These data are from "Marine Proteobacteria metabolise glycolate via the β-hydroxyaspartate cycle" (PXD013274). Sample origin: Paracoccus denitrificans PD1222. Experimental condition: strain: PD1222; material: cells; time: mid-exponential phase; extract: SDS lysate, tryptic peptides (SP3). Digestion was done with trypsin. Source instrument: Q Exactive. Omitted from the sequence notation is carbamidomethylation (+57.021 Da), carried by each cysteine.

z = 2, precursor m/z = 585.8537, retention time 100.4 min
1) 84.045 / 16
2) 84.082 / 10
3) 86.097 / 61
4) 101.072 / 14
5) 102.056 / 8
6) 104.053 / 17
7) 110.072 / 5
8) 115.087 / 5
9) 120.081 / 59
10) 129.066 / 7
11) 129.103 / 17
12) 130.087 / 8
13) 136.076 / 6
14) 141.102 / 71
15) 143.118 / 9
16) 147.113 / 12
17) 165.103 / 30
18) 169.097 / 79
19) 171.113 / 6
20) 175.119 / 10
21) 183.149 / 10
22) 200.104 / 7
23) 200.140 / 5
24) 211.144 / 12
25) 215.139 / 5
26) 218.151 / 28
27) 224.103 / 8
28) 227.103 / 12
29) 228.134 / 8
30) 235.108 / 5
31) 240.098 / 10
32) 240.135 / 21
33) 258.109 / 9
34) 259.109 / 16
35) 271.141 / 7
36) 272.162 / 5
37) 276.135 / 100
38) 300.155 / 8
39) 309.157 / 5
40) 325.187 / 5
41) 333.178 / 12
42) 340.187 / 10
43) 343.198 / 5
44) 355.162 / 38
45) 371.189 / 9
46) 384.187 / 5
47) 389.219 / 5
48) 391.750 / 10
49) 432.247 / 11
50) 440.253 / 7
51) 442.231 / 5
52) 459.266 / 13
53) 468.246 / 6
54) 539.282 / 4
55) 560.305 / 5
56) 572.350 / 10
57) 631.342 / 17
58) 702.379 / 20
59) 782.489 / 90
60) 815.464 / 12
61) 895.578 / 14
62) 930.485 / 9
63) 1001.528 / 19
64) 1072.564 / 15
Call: FQIPLIGVAGR (0.99)
Molecular formula: C55H91N15O13 | Theoretical neutral mass: 1169.6921 Da | Precursor error: +0.7 ppm | Matched intensity: 39% | Backbone bonds with an ion: 5 of 10 | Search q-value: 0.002 | Protein: KpsF/GutQ family protein (Pden_2608, A1B5A1) | Protein positions: 114-124 | Organism: Paracoccus denitrificans | Measured neutral mass: 1169.693 Da | Order taken from the database: F1-Q2, P4-L5, G7-G10
Annotation:
175.119  y1
459.266  y5
572.350  y6
782.489  y8
391.750  y8^2+
895.578  y9
276.135  b2
389.219  b3
259.109  b2-NH3
228.134  internal-GVA
84.045  Imm-Q-NH3
86.097  Imm-L/I
101.072  Imm-Q
120.081  Imm-F